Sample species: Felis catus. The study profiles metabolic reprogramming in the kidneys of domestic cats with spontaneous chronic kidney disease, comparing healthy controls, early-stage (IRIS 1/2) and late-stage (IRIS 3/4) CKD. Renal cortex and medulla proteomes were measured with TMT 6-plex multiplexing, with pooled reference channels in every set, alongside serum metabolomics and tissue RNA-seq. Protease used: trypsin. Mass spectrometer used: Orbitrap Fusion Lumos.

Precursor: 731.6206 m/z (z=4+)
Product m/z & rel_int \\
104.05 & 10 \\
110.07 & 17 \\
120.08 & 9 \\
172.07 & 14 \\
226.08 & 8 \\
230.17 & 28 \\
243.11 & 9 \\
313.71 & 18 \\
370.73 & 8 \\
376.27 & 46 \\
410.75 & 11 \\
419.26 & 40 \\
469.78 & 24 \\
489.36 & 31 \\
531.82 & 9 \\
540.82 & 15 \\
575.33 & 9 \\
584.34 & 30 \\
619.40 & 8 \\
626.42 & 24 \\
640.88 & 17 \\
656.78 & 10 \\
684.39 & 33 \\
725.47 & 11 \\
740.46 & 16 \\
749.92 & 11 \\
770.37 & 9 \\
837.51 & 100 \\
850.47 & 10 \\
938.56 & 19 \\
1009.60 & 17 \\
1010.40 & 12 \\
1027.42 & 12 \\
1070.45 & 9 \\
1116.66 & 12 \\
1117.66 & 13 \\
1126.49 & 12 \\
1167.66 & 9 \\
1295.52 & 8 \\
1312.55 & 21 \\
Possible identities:
#1 NGANEGFHEAVGEIMSLSAATPNHLK(tmt), 99%
Modified residues: a TMT 6/10/11-plex tag on K26 | Molecular formula: C123[13C]4H200N35[15N]O41S | Explained intensity: 90% | Bond coverage: 17 of 25 | Order not shown by the fragments: N1-G2, N4-A10, G12-E13
Annotation: {"837.51": "y5", "376.27": "y1", "419.26": "y5(2+)", "684.39": "y11(2+)", "489.36": "y2", "584.34": "y9(2+)", "230.17": "intact tag", "469.78": "y6(2+)", "626.42": "y3", "1312.55": "b13", "938.56": "y6", "313.71": "y3(2+)", "110.07": "H immonium", "640.88": "y10(2+)", "1009.60": "y7", "740.46": "y4", "540.82": "y8(2+)", "172.07": "b2", "1010.40": "b10-NH3", "1126.49": "b11", "1027.42": "b10", "749.92": "y12(2+)", "410.75": "y5-NH3(2+)", "656.78": "b13(2+)", "104.05": "M immonium", "1167.66": "y9", "243.11": "b3", "575.33": "y9-H2O(2+)", "120.08": "F immonium", "531.82": "y8-H2O(2+)", "1295.52": "b13-NH3", "370.73": "y4(2+)", "226.08": "b3-NH3"}